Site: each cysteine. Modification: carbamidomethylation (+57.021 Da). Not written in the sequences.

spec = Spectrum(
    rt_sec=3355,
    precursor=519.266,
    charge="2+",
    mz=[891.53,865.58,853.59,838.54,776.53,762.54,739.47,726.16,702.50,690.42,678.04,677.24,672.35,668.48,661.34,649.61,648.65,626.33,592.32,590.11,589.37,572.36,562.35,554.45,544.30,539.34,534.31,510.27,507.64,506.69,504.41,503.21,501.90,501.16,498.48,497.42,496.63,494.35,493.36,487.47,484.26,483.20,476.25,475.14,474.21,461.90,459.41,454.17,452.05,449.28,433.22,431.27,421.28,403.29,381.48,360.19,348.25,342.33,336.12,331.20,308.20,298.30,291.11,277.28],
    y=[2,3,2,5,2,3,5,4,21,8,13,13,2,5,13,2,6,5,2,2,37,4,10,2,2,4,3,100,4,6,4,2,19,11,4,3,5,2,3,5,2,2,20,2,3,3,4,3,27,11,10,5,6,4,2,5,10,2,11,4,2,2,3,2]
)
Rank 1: N[+0.9840]GYILQSNK
P(correct): 99%
Formula: C45H72N12O16; Calculated monoisotopic mass: 1036.5189 Da; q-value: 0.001; Protein match: Uncharacterized protein (NWMN_1739, A0A0H3KDJ8); Protein's organism: Staphylococcus aureus; Residues the ladder does not order: N1-G2, S7-N8
Fragment ions: 348.25 is y3, 476.25 is y4, 589.37 is y5, 702.50 is y6, 865.58 is y7, 433.22 is y7++, 336.12 is b3, 449.28 is b4, 562.35 is b5, 690.42 is b6, 891.53 is b8, 331.20 is y3-NH3, 572.36 is y5-NH3, 431.27 is b4-H2O, 544.30 is b5-H2O, 672.35 is b6-H2O, 308.20 is a3, 421.28 is a4, 510.27 is precursor-H2O++

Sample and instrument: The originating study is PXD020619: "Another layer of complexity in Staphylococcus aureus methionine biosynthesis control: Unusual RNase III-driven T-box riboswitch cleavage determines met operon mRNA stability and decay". Sample: Staphylococcus aureus subsp. aureus str. Newman. The sample was digested using trypsin. Note that fragmentation was by CID. Fragment tolerance: 0.5 m/z.